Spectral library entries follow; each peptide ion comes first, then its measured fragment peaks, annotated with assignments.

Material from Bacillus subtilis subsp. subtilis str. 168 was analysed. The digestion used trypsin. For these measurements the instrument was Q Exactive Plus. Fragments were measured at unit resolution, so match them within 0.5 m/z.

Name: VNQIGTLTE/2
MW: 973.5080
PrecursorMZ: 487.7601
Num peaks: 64
147.98 4 y1
168.81 2
175.08 3
186.16 2 a2
187.14 3
197.07 2 b2-NH3
201.11 4
215.17 5
216.14 2
227.15 2
229.23 2
233.03 2
249.23 20 y2
251.14 4
271.16 5
275.21 4
276.22 4
316.21 7
325.13 4 b3-NH3
342.22 16 b3
344.19 8 y3-H2O
356.22 6
362.12 68 y3
373.10 6
415.09 11
427.35 9
438.15 11
449.90 9
451.09 13
452.24 10
455.16 88 b4
456.04 18 b4 iso1
502.28 14 y5-H2O
512.21 6 b5
518.49 2
520.18 79 y5
521.34 2 y5 iso1
531.47 7
560.25 4
578.31 4
579.37 3
595.32 10 b6-H2O
596.39 17 b6-NH3
613.32 100 b6
615.39 8 y6-H2O
633.40 15 y6
659.61 5
660.51 4
691.47 4
692.35 2
708.35 7 b7-H2O
709.37 6
726.47 19 b7
743.63 6
757.57 5
758.50 3
759.51 4
777.40 3
799.49 2
809.60 12
810.38 4
827.48 11 b8
858.44 2 y8-NH3
868.10 2
Posterior probability: 99%

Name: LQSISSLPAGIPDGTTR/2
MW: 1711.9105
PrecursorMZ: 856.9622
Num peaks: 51
304.15 2
311.23 1 b3-H2O
320.56 1
338.68 2
424.13 2
434.26 7 y4
452.10 4
470.13 4
493.21 1
529.43 2
544.52 1
557.48 4
562.31 3
565.21 3
580.31 3
583.26 7
601.27 1
646.40 53 y6
647.57 3 y6 iso1
658.40 2
675.35 6
676.37 2
693.26 5
711.37 8 b7-H2O
712.37 2
729.28 8
736.45 1
759.67 2
808.32 3
812.66 1
816.40 5 y8
820.39 1
821.45 2
887.72 1
936.44 1
966.43 2 y10-H2O
984.59 100 y10
985.71 7 y10 iso1
1031.53 3
1032.56 1
1039.38 1
1049.45 14 b11-H2O
1050.61 2
1067.42 14
1068.57 2
1097.62 6 y11
1184.72 4 y12
1271.69 10 y13
1272.90 2
1279.59 1
1471.85 3 y15
Posterior probability: 99%